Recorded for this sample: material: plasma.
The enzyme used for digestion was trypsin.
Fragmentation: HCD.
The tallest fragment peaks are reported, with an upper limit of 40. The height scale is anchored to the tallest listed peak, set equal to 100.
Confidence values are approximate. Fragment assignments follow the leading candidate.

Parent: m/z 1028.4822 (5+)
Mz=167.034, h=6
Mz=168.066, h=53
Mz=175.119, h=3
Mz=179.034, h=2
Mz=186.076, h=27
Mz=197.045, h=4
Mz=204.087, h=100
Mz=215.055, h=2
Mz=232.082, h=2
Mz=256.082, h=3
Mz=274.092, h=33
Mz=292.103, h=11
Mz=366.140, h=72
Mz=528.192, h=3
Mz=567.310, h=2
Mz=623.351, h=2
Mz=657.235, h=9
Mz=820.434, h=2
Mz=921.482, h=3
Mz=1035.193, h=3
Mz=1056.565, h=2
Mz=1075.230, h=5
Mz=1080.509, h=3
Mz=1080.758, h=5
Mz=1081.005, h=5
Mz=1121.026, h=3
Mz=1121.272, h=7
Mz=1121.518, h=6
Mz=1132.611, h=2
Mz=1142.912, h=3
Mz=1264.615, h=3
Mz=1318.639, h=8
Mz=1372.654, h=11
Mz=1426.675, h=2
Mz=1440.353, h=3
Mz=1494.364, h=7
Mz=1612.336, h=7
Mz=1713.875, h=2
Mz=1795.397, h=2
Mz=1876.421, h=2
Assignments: -
Leading candidate: no peptide assigned
Neutral mass: 5137.375 Da